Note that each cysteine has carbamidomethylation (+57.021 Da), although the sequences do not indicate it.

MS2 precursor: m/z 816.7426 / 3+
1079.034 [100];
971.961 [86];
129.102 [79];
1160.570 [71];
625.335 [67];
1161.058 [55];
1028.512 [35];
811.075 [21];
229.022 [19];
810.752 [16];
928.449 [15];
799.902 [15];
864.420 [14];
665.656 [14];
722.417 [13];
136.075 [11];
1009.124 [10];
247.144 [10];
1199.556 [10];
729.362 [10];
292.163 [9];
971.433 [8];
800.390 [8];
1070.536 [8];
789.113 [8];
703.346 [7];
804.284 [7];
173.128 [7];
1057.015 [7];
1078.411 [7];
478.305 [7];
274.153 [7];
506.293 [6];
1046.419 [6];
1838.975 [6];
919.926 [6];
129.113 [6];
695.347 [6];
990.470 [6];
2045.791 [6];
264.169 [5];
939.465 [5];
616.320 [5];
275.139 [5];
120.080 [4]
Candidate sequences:
1. KYTISQEAYDQRQDTVRSFL (prob. 0.90)
PTMs: none; Elemental formula: C107H166N30O36; Explained intensity: 65%; Cleavages seen: 9 of 19; Protein's organism: Homo sapiens; Order not shown by the fragments: A8-D10, Q11-D14, T15-L20
Ions assigned: {"y6": 722.417, "y10^2": 625.335, "y13^2 +AYD": 799.902, "y14^2 +E": 864.420, "y15^2 +Q": 928.449, "y16^2 +S": 971.961, "y17^2 +I": 1028.512, "y18^2 +T": 1079.034, "y19^2 +Y": 1160.570, "b2 +KY": 292.163, "b4 +TI": 506.293, "b10": 1199.556, "y10-H2O^2": 616.320, "y15-NH3^2": 919.926, "y18-NH3^2": 1070.536, "b2-H2O": 274.153, "b2-NH3": 275.139, "a2": 264.169, "a4": 478.305, "prec-H2O^3": 810.752, "prec-NH3^3": 811.075, "imm(F)": 120.080, "imm(R)": 129.113, "imm(Y)": 136.075}

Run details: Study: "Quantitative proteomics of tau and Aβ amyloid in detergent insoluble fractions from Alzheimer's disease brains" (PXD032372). The sample was prepared from Homo sapiens. Experimental condition: material: frontal cortex; clinical group: Alzheimer's disease. enzyme=Lys-N. Instrument: Orbitrap Eclipse (fragmentation by HCD).